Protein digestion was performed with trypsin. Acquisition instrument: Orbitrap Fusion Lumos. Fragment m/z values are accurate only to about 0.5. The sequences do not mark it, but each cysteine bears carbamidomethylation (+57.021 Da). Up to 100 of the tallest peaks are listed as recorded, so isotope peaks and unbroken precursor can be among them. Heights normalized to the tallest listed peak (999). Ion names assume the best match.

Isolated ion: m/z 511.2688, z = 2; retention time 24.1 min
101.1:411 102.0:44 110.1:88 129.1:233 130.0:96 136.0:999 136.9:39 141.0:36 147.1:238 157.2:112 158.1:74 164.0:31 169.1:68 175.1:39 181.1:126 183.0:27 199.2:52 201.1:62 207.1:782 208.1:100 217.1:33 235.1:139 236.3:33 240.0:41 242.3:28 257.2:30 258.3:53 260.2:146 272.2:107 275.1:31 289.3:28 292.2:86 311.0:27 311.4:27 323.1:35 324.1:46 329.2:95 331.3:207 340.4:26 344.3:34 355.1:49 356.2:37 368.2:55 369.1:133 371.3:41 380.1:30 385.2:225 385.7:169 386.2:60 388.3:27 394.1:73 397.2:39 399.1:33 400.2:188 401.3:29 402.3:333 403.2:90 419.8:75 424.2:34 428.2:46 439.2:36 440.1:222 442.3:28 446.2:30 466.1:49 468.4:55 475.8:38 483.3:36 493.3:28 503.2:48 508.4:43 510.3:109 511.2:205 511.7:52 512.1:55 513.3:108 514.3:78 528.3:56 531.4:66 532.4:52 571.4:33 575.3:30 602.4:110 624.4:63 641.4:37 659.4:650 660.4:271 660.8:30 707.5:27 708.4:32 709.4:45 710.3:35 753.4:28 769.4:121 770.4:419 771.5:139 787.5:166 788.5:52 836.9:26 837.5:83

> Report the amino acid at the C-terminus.
Lysine, i.e. K.

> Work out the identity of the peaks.
y1 = 147.1, y2 = 260.2, y3 = 331.3, y4 = 402.3, y5 = 531.4, y6 = 602.4, y7 = 659.4, y8 = 787.5, b2 = 235.1, y1-H2O = 129.1, y7-H2O = 641.4, y8-H2O = 769.4, y8-NH3 = 770.4, b2-H2O = 217.1, a2 = 207.1, y4-NH3 or y8-H2O++ = 385.2, Imm-Y = 136.0, y7 isotope = 660.4, y8-NH3 isotope = 771.5, y8 isotope = 788.5

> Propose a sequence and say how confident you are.
  AYQGAEAALK [99%]

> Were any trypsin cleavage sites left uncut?
No, none.